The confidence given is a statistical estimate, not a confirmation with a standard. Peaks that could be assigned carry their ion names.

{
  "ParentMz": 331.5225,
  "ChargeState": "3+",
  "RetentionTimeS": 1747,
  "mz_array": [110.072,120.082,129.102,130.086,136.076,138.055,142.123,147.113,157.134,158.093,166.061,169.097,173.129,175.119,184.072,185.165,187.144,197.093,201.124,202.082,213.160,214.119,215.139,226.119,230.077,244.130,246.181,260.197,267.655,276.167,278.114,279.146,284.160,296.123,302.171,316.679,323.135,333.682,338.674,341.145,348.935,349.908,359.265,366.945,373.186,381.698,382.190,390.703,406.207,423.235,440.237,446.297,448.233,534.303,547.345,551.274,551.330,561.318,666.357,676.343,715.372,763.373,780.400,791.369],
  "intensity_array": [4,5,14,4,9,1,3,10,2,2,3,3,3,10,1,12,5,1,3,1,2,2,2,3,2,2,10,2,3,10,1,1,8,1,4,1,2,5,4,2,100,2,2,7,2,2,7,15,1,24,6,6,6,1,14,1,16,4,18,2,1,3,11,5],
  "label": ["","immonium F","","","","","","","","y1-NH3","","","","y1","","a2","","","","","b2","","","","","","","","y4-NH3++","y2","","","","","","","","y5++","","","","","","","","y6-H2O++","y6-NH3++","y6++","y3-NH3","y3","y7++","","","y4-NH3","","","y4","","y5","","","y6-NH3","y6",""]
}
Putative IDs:
- LVNDKFTR, probability 0.99
Calculated monoisotopic mass: 991.5451 Da
Cleavages seen: 7 of 7
Protein: Synaptic vesicle glycoprotein 2B (SV2B, Q7L1I2)
Location: 454-461
Taxon: Homo sapiens
Measured neutral mass: 991.546 Da
Residues whose order the peaks leave open: none

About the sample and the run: The sample material stems from Homo sapiens. Recorded for this sample: clinical group: histologically normal; time: adult; material: frontal cortex; extract: basic reversed-phase peptide fractionation; method: basic reversed-phase fractionation, LTQ Orbitrap Elite; fraction: 16. The digest was prepared with trypsin. The technique used to fragment the peptides was HCD.